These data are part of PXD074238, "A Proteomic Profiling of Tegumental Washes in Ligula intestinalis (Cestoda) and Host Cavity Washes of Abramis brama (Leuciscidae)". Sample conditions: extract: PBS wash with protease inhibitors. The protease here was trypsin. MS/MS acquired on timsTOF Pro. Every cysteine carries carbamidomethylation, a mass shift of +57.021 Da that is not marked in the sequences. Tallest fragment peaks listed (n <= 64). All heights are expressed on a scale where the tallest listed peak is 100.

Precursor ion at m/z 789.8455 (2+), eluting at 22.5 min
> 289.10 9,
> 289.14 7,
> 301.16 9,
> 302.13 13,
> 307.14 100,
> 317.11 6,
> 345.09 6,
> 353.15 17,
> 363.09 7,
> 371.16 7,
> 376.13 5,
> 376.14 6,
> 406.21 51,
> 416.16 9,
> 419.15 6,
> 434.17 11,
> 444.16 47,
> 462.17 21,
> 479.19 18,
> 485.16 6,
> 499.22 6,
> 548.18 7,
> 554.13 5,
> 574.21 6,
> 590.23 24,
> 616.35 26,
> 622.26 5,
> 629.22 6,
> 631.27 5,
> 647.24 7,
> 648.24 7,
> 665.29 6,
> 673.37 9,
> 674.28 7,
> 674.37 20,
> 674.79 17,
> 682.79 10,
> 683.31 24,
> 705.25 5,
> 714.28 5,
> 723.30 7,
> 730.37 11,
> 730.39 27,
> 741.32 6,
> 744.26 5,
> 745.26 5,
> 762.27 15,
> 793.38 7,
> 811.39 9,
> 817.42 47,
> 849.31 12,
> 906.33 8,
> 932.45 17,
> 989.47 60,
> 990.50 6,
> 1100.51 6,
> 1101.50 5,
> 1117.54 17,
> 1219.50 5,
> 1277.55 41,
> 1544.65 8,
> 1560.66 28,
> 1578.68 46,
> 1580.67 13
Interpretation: VDSCQGDSGGPLVCK (99%)
Mods: only the fixed ones
Elemental formula: C62H103N19O25S2
Mass error: -3.1 ppm
Explained intensity: 68%
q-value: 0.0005
Order not fixed by the main ion series: V1-D2, P11-L12, C14-K15
Matched peaks: 307.14 (y2), 406.21 (y3), 616.35 (y5), 673.37 (y6), 730.39 (y7), 817.42 (y8), 932.45 (y9), 989.47 (y10), 1117.54 (y11), 1277.55 (y12), 682.79 (y13++), 302.13 (b3), 462.17 (b4), 590.23 (b5), 647.24 (b6), 762.27 (b7), 849.31 (b8), 906.33 (b9), 1100.51 (y11-NH3), 674.28 (y13-NH3++), 444.16 (b4-H2O), 744.26 (b7-H2O), 745.26 (b7-NH3), 434.17 (a4), 1578.68 (parent), 289.10 (internal CQ), 317.11 (internal GDSG), 345.09 (internal DSC-H2O), 363.09 (internal DSC), 376.13 (internal SCQ)